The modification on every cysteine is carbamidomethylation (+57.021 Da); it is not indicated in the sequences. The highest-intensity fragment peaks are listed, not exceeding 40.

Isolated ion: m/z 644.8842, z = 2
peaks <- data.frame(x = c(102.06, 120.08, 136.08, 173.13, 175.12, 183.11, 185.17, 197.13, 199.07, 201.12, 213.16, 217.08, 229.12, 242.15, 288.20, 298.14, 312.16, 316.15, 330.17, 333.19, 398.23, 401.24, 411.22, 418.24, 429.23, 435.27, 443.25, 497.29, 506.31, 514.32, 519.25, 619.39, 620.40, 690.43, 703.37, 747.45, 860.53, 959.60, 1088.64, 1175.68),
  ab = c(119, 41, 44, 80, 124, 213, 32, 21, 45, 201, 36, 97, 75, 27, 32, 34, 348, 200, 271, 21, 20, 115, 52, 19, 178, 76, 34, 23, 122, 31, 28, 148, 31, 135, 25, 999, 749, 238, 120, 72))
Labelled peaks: y7 = 747.45, y8 = 860.53, b3-18 = 312.16, b3 = 330.17, y9 = 959.60, b2-18 = 183.11, b2 = 201.12, internal-SEV = 316.15, b4 = 429.23, y5 = 619.39, y6 = 690.43, y1 = 175.12, y4 = 506.31, y10 = 1088.64, imm. E = 102.06, a4 = 401.24, internal-SE = 217.08, a2 = 173.13, y3 = 435.27, internal-EV = 229.12, y11 = 1175.68, b4-18 = 411.22, internal-SE-18 = 199.07, imm. F = 120.08, internal-VL = 213.16, internal-SEV-18 = 298.14, y2 = 288.20, internal-VL-28 = 185.17, internal-LGA = 242.15, y3-17 = 418.24
Assignment: LSEVLGALAFLR - 75%; or LSEVIGALAFLR - 20%
Measured neutral mass: 1287.754 Da

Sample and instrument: This one is from Methylocystis hydrogenophila. The sample: strain: SC2; material: cells. The enzyme used for digestion was trypsin. The mass spectrometer used for acquisition was Q Exactive.